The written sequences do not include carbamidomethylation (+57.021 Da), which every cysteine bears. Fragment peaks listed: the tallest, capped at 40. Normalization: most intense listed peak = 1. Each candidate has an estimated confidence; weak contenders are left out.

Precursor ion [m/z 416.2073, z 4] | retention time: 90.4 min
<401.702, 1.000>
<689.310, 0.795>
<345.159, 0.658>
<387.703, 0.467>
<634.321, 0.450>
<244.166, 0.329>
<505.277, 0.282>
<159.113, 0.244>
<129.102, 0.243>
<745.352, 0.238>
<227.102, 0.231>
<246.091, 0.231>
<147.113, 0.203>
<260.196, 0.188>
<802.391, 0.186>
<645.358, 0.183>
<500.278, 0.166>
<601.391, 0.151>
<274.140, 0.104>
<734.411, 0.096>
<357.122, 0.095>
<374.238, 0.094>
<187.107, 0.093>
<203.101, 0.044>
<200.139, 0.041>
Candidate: SHHNVGGLPEEMNLK, near certain
Mods: none
Elemental formula: C70H112N22O23S
Theoretical neutral mass: 1660.7991 Da
Precursor mass error: +0.6 ppm
Explained intensity: 70%
Bonds covered: 7 of 14
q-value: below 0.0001
Protein: GMP synthase [glutamine-hydrolyzing] (guaA, Q88P21)
Residues: 357-371
Measured neutral mass: 1660.800 Da
Peak labels: b8++ 401.702, b7+ 689.310, b7++ 345.159, y5+ 634.321, y4+ 505.277, y1-H2O+ 129.102, y6-H2O+ 745.352, internal-PE 227.102, internal-MN 246.091, y1+ 147.113, y2+ 260.196, b8+ 802.391, y3+ 374.238

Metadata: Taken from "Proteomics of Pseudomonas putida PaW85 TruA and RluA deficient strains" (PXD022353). Sample organism: Pseudomonas putida KT2440. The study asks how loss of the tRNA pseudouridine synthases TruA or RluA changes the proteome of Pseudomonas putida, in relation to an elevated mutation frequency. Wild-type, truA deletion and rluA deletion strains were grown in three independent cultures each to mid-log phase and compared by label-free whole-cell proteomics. Conditions of this sample: strain: PaW85 (KT2440 isogenic); material: whole cells; genotype: rluA deletion; medium: M9 glucose + casamino acids; time: mid-log phase. Digestion protease: trypsin. Measured on LTQ Orbitrap XL.